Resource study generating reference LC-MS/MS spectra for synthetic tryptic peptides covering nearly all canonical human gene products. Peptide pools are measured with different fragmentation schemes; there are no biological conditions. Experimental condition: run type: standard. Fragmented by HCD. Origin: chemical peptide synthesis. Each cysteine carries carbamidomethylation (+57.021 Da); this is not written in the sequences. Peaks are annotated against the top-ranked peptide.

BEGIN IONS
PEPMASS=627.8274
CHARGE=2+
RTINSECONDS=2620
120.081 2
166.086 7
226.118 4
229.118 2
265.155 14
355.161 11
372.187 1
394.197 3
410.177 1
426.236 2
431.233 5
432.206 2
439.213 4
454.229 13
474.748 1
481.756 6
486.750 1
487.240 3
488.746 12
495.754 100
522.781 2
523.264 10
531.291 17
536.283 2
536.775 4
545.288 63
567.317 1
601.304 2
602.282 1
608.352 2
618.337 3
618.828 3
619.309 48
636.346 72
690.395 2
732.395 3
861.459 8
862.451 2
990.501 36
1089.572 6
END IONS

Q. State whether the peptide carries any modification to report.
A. Modifications to report: none.

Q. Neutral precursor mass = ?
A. It is 1253.640 Da, since (m/z − 1.00728) × 2 gives that value.

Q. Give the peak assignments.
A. 120.081 (immonium F); 166.086 (y1); 226.118 (internal PQ); 229.118 (internal EV); 265.155 (y2); 355.161 (internal PQE); 394.197 (y3); 410.177 (b4); 431.233 (b8++); 454.229 (internal PQEV); 486.750 (b9-H2O++); 487.240 (b9-NH3++); 495.754 (b9++); 523.264 (b5); 536.283 (b10-H2O++); 536.775 (b10-NH3++); 545.288 (b10++); 601.304 (y5-H2O); 602.282 (y5-NH3); 608.352 (a6); 618.337 (b6-H2O); 618.828 (prec-H2O++); 619.309 (y5); 636.346 (b6); 732.395 (y6); 861.459 (b8); 990.501 (b9); 1089.572 (b10)

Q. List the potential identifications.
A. SGHQLLPQEVF 0.99

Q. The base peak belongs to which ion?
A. m/z 495.754 is labelled b9++, which refers to the first 9 residues (SGHQLLPQE), charge 2+.

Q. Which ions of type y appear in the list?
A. y1, y2, y3, y5 and y6.

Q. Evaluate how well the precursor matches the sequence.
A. From the calculated m/z, 627.8275, an error of -0.2 ppm follows.